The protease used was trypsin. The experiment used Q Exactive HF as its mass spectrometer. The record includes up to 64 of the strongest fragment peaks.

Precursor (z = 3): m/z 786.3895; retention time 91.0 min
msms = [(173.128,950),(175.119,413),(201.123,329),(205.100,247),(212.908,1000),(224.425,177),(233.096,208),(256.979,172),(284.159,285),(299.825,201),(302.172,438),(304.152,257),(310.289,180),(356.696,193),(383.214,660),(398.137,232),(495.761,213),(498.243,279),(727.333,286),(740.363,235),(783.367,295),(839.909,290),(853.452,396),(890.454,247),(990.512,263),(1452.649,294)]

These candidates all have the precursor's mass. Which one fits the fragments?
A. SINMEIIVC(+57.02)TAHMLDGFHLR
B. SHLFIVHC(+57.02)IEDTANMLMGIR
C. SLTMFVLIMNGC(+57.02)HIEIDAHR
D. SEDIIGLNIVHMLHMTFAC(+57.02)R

C
In terms of matched b and y ions, the counts are 2 for A, 1 for B, 12 for C and 1 for D.

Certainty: 99%
Fragment ions:
m/z 175.119: y1 +R
m/z 383.214: y3 +AH
m/z 498.243: y4 +D
m/z 740.363: y6 +EI
m/z 853.452: y7 +I
m/z 990.512: y8 +H
m/z 495.761: y8++
m/z 1452.649: y12
m/z 783.367: y13++ +I
m/z 839.909: y14++ +L
m/z 201.123: b2 +SL
m/z 302.172: b3 +T
m/z 284.159: b3-H2O
m/z 173.128: a2
m/z 205.100: int(TM-CO)
m/z 233.096: int(TM)